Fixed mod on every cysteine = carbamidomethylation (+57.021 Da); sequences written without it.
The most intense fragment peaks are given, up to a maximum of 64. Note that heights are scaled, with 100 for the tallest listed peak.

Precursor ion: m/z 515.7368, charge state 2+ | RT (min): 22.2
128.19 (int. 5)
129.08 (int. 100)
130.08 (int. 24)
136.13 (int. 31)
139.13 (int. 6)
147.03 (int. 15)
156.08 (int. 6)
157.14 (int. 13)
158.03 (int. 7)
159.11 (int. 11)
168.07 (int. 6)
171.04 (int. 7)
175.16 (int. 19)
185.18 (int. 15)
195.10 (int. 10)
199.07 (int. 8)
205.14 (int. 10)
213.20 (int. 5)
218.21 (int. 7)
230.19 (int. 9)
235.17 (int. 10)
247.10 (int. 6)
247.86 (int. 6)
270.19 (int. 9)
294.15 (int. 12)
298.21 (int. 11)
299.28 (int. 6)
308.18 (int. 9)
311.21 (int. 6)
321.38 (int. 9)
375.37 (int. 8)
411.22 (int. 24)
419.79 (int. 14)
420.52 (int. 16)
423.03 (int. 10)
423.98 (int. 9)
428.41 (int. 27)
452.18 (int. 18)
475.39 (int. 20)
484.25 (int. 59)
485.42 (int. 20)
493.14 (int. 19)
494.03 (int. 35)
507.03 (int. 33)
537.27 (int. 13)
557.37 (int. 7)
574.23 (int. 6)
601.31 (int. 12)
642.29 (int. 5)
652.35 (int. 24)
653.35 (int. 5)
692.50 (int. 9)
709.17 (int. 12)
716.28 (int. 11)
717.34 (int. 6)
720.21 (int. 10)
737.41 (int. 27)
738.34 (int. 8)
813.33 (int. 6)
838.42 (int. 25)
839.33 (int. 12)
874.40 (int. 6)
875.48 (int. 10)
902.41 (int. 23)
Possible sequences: {"KWDSGYM[+15.9949]K": "99%"}
Matched intensity: 33%
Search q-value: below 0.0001
Organism: Mycolicibacterium smegmatis
Annotation:
ion	m/z
y1-H2O	129.08
imm. Y	136.13
y1	147.03
imm. W	159.11
y2	294.15
b2-NH3	298.21
prec-H2O 2+	507.03
b5-NH3	557.37
b5	574.23
y5	601.31
y6	716.28
y6 M+1	717.34
b6	737.41
b6 M+1	738.34
y7	902.41

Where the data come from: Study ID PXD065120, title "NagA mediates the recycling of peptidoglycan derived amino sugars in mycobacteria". The material is from Mycolicibacterium smegmatis. Sample details: material: whole cells; medium: Middlebrook 7H9; time: mid-exponential phase (OD600 0.8); genotype: wild type. The proteins underwent trypsin digestion. The measurements were made on Orbitrap Fusion. Expect fragment mass errors of up to 0.5 m/z.